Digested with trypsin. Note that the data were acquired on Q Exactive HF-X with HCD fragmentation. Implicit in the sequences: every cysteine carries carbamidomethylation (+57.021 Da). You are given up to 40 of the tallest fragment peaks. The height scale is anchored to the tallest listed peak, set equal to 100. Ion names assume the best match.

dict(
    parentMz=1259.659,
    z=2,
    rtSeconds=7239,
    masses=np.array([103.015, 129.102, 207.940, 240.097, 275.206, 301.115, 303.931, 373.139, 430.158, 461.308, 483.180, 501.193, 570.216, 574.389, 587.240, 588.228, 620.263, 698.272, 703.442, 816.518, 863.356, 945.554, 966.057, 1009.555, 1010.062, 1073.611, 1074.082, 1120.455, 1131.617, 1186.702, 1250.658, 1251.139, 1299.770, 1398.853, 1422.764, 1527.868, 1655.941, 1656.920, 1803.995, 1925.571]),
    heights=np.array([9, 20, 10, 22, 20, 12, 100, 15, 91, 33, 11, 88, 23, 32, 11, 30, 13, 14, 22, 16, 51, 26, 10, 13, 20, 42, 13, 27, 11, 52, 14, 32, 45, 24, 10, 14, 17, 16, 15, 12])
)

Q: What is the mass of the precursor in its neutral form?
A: It is 2517.303 Da, since (m/z − 1.00728) × 2 gives that value.

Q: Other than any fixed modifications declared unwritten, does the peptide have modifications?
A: Yes, record acetylation on the N-terminus.

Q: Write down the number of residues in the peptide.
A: 22 residues in total.

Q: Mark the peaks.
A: 275.206 y2 +KK; 461.308 y4 +SV; 574.389 y5 +L; 703.442 y6 +E; 816.518 y7 +L; 945.554 y8 +E; 1073.611 y9 +Q; 1186.702 y10 +L; 1299.770 y11 +I; 1398.853 y12 +V; 1655.941 y14 +QE; 966.057 y16²⁺ +QF; 1009.555 y17²⁺ +S; 373.139 b3 +[+42.0106]-SQD; 430.158 b4 +G; 501.193 b5 +A; 588.228 b6 +S; 863.356 b8 +QF; 1120.455 b10 +QE; 129.102 y1-H2O; 240.097 b2-H2O; 483.180 b5-H2O; 570.216 b6-H2O; 698.272 b7-H2O; 1250.658 parent-H2O²⁺; 1251.139 parent-NH3²⁺; 301.115 int. QDG; 1010.062 y17²⁺ M+1

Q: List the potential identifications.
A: [+42.0106]-SQDGASQFQEVILQELELSVKK - confident

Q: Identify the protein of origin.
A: UTP--glucose-1-phosphate uridylyltransferase (Ugp2, Q91ZJ5), residues 13 to 34.

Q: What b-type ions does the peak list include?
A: b3, b4, b5, b6, b8 and b10.

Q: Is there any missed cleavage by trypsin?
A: 1 skipped, after K21.

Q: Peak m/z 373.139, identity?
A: You are looking at b3 at m/z 373.139, which corresponds to the first 3 residues (SQD), charge 1+.